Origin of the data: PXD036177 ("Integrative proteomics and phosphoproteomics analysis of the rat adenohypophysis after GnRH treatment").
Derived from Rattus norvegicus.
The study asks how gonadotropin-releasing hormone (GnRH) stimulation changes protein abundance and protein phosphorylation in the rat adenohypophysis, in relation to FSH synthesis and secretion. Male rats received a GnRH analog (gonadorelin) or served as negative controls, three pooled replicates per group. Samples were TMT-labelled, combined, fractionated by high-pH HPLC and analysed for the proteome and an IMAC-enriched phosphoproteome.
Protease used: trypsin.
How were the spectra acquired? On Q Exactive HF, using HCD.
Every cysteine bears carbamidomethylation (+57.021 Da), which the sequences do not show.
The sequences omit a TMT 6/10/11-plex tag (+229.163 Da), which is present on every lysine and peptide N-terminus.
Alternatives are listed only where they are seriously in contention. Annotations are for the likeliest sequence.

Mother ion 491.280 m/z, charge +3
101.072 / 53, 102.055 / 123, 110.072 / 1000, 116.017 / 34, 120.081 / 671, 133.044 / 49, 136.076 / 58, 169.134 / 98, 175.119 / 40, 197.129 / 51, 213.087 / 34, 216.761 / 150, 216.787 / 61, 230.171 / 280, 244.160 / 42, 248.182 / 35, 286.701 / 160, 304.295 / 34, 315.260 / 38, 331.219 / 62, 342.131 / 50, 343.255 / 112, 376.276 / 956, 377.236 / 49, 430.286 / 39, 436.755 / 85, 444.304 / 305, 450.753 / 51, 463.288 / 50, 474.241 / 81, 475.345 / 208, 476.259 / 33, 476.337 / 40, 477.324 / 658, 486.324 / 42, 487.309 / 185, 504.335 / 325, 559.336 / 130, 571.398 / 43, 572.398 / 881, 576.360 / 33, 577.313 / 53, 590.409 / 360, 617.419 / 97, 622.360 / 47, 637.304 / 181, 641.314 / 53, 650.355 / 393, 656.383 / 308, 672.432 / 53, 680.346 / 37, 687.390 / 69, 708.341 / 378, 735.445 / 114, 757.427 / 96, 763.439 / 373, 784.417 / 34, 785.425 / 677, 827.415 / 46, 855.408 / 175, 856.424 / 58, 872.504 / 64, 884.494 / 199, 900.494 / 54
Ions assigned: [(376.276, "y(1) +K"), (504.335, "y(2) +Q"), (617.419, "y(3) +L"), (474.241, "b(2) +DE"), (637.304, "b(3) +Y"), (708.341, "b(4) +A"), (855.408, "b(5) +F"), (486.324, "y(2)-H2O"), (487.309, "y(2)-NH3"), (244.160, "y(2)-NH3++"), (680.346, "a(4)"), (827.415, "a(5)"), (101.072, "imm. Q"), (102.055, "imm. E"), (120.081, "imm. F"), (136.076, "imm. Y"), (230.171, "tag ion")]
Proposed peptide: DEYAFLQK
Assignment confidence: firm, 99%
PTMs: only the fixed ones | Elemental formula: C63[13C]8H108N12[15N]2O19 | Theoretical neutral mass: 1470.8124 Da | Matched intensity: 33% | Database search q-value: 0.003 | Protein: Dynamin-1-like protein (Dnm1l, O35303) | Location: 277-284 | Species: Rattus norvegicus | Observed mass: 1470.818 Da | Order taken from the database: D1-E2
Likely interfering peptide: LFCLHPVK (3+, m/z 491.30): y(2) 475.345, y(3) 572.398, b(3) 650.355, b(4) 763.439, b(5) 900.494